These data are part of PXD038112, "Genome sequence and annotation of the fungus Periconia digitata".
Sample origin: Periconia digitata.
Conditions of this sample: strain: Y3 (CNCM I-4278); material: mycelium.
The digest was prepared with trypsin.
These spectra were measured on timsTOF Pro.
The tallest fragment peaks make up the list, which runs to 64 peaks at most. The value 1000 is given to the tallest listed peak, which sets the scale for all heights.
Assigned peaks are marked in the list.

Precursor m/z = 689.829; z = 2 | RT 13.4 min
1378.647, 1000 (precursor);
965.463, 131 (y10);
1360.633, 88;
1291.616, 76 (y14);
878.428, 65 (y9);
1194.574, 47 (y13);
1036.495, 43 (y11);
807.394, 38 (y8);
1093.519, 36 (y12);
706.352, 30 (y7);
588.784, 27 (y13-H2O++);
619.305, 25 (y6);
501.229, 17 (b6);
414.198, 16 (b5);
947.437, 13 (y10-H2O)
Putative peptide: SPTGASATSWGSAAK (prob. 99%)
Molecular formula: C58H91N17O22 | Share of listed intensity explained: 95% | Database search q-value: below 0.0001 | From protein: Uncharacterized protein (PDIGIT_LOCUS5287, A0A9W4U9R9) | Protein positions: 325-339 | Species: Periconia digitata | Neutral mass: 1377.643 Da | Order not shown by the fragments: W10-K15